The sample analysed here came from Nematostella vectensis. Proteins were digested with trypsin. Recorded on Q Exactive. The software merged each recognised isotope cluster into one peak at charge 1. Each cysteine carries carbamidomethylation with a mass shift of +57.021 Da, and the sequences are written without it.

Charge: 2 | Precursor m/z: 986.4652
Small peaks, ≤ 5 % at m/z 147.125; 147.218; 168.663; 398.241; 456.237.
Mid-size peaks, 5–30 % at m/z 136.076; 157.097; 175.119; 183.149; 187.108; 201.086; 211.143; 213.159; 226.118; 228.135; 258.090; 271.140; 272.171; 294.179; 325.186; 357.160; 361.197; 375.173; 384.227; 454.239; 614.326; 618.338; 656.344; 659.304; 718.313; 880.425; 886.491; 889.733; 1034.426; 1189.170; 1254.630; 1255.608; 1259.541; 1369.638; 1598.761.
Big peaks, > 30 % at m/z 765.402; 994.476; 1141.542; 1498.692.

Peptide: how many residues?
It has 17 residues.

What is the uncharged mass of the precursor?
Result 1970.916 Da; calc: (m/z − 1.00728) × 2.

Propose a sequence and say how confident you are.
VGMSVEDIFNDFGSIWR
Probability correct: 0.99

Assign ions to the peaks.
157.097 = b2, 175.119 = y1, 187.108 = SV internal, 357.160 = b4-H2O, 361.197 = y2, 375.173 = b4, 618.338 = y5, 718.313 = b7, 765.402 = y6, 880.425 = y7, 994.476 = y8, 1141.542 = y9, 1254.630 = y10, 1369.638 = y11, 1498.692 = y12

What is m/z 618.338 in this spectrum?
m/z 618.338 is due to y5, that is, the last 5 residues (GSIWR), charge 1+.

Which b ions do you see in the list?
b2, b4 and b7.

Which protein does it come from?
Mitochondrial enolase superfamily member 1 (NEMVEDRAFT_v1g157829, A7RF96), residues 74 to 90.